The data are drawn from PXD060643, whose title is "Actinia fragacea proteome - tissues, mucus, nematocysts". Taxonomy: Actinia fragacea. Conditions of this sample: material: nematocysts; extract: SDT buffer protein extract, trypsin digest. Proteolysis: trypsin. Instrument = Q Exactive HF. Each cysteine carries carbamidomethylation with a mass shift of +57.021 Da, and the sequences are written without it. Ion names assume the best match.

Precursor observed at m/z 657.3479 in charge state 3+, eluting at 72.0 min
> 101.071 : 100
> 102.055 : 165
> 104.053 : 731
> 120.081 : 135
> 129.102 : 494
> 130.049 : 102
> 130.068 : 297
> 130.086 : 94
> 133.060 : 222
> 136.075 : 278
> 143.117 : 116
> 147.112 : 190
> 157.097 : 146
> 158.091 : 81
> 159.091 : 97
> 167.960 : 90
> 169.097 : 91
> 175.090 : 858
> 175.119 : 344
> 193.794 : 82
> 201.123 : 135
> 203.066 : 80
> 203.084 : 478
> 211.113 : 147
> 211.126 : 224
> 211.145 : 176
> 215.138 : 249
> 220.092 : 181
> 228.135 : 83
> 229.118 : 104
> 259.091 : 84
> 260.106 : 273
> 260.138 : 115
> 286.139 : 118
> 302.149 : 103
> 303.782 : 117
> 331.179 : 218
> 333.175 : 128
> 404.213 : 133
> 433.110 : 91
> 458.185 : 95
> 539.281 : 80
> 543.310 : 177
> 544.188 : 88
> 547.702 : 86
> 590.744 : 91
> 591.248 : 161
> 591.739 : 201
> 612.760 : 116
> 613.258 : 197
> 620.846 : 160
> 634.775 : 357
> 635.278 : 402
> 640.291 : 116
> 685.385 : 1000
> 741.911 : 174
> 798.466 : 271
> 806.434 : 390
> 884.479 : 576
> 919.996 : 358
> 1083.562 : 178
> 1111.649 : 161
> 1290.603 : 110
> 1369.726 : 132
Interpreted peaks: nothing assigned
Candidate: no reliable match
Precursor neutral mass: 1969.022 Da